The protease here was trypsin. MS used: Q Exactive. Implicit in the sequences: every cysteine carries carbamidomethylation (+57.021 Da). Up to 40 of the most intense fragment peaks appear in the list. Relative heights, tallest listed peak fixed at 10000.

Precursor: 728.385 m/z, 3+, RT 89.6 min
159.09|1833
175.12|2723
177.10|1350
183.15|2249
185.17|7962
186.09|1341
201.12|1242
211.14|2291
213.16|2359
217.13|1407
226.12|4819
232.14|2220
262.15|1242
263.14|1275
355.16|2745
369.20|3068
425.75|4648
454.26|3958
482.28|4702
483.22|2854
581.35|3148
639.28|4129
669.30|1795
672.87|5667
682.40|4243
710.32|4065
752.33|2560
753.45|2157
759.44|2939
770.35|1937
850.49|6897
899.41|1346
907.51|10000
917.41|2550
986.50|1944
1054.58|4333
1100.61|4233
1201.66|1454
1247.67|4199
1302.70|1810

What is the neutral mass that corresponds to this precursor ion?
With 1.00728 as the proton mass, (m/z − 1.00728) × 3 = 2182.133 Da.

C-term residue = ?
R, that is, arginine.

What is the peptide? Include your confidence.
LVPQEQWTFFGPATVLHGR - 99%

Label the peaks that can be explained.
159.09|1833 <W immonium>
175.12|2723 <y_1>
177.10|1350 <?>
183.15|2249 <?>
185.17|7962 <a_2>
186.09|1341 <?>
201.12|1242 <int. TV>
211.14|2291 <?>
213.16|2359 <b_2>
217.13|1407 <?>
226.12|4819 <int. PQ>
232.14|2220 <y_2>
262.15|1242 <?>
263.14|1275 <?>
355.16|2745 <int. PQE>
369.20|3068 <y_3>
425.75|4648 <y_8(2+)>
454.26|3958 <y_9(2+)>
482.28|4702 <y_4>
483.22|2854 <int. PQEQ>
581.35|3148 <y_5>
639.28|4129 <?>
669.30|1795 <?>
672.87|5667 <?>
682.40|4243 <y_6>
710.32|4065 <?>
752.33|2560 <?>
753.45|2157 <y_7>
759.44|2939 <?>
770.35|1937 <int. PQEQWT>
850.49|6897 <y_8>
899.41|1346 <?>
907.51|10000 <y_9>
917.41|2550 <?>
986.50|1944 <?>
1054.58|4333 <y_10>
1100.61|4233 <?>
1201.66|1454 <y_11>
1247.67|4199 <?>
1302.70|1810 <y_12>

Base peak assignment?
At m/z 907.51 the ion is y_9, which denotes the last 9 residues (GPATVLHGR), charge 1+.